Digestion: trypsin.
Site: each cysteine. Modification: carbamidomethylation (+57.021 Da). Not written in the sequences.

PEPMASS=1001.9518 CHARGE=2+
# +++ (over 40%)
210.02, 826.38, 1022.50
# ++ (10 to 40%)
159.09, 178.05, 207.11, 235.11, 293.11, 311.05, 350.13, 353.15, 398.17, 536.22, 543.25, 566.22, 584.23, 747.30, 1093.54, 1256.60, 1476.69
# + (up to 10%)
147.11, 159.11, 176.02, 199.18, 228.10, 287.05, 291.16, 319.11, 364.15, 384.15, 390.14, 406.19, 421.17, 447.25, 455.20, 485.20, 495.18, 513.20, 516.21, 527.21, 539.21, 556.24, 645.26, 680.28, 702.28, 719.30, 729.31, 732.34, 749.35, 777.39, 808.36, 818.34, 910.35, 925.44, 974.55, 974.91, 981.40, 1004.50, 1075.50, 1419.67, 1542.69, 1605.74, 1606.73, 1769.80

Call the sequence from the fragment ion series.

The neutral mass is 2001.889 Da for the 2+ precursor at m/z 1001.9518.

y ions, from the C-terminus, starting at water plus a proton (19.018):
y1 147.11: +128.09 = K
y3 291.16: +144.05 = a gap, perhaps G + S
y4 406.19: +115.03 = D
y5 543.25: +137.06 = H
y7 826.38: +283.13 = a gap, perhaps P + W
y8 925.44: +99.06 = V
y9 1022.50: +97.06 = P
y10 1093.54: +71.04 = A
y11 1256.60: +163.06 = Y
y12 1419.67: +163.07 = Y
y13 1476.69: +57.02 = G
y14 1605.74: +129.05 = E
From the final y ion to the whole peptide (MH+): 397.16 = a gap of unknown composition

b series | from N-terminus | start H+ (1.007):
b2 235.11: +234.10 = a gap, perhaps A + Y, or F + S, or H + P
b3 398.17: +163.06 = Y
b4 527.21: +129.04 = E
b5 584.23: +57.02 = G
b6 747.30: +163.07 = Y
b7 910.35: +163.05 = Y
b8 981.40: +71.05 = A

From these steps alone: <gap 234.10>YEGYYAPV<gap 283.13>HD<gap 144.05>K.

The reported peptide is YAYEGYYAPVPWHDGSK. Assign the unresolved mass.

Gap 234.10 -> YA (234.100)
Gap 283.13 -> PW (283.132)
Gap 144.05 -> GS (144.053)
Total: 2001.890 Da calculated, 2001.889 Da from the precursor.

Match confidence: high
Peak annotations: 826.38 is y7 | 1022.50 is y9 | 1093.54 is y10 | 1256.60 is y11 | 235.11 is b2 | 543.25 is y5 | 1476.69 is y13 | 398.17 is b3 | 584.23 is b5 | 207.11 is a2 | 293.11 is int. YE | 350.13 is int. YEG | 566.22 is b5-H2O | 747.30 is b6 | 159.09 is imm(W) | 556.24 is a5 | 719.30 is a6 | 808.36 is y7-H2O | 384.15 is int. GYY | 1419.67 is y12 | 1606.73 is y14 iso1 | 291.16 is y3 | 406.19 is y4 | 1605.74 is y14 | 147.11 is y1 | 527.21 is b4 | 421.17 is int. AYEG | 364.15 is int. AYE | 513.20 is int. YEGY | 981.40 is b8 | 1004.50 is y9-H2O | 910.35 is b7 | 455.20 is int. GYYA | 732.34 is int. PVPWHD | 925.44 is y8